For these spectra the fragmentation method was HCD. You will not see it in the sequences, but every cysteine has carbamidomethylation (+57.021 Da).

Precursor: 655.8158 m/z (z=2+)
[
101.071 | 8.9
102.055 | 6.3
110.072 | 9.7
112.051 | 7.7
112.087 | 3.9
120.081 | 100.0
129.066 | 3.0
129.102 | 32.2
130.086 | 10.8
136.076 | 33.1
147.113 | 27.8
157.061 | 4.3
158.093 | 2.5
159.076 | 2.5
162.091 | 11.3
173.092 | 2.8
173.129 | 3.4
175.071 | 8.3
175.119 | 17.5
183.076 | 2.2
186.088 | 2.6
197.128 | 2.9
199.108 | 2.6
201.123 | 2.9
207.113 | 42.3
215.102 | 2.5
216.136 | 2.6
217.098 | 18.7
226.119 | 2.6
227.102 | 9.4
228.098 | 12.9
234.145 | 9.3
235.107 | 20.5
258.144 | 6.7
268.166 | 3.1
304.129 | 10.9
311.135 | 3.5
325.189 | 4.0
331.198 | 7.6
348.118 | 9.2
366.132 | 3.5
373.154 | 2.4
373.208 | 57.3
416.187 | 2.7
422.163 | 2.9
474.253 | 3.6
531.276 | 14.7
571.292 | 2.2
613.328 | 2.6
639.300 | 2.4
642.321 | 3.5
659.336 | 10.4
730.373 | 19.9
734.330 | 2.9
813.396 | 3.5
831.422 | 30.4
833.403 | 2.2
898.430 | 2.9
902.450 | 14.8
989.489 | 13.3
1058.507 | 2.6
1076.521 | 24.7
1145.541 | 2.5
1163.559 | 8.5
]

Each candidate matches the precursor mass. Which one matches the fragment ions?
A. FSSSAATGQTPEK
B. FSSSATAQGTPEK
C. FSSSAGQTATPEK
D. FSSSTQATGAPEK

Candidate B. Per candidate, the matched b and y ions number 10 for A, 12 for B, 9 for C and 7 for D.

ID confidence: very high
Peak identities: 120.081 (F immonium), 373.208 (y3), 207.113 (a2), 129.102 (y1-H2O), 831.422 (y8), 147.113 (y1), 1076.521 (y11), 235.107 (b2), 730.373 (y7), 217.098 (b2-H2O), 902.450 (y9), 531.276 (y5), 989.489 (y10), 304.129 (b3-H2O), 130.086 (y1-NH3), 659.336 (y6), 227.102 (internal PE), 101.071 (Q immonium), 1163.559 (y12), 175.071 (internal SS), 258.144 (y2-H2O), 102.055 (E immonium), 157.061 (internal SS-H2O), 474.253 (y4), 173.092 (internal AT), 1058.507 (y11-H2O), 199.108 (internal TP), 186.088 (internal QG), 159.076 (internal SA), 158.093 (internal QG-CO), 1145.541 (y12-H2O)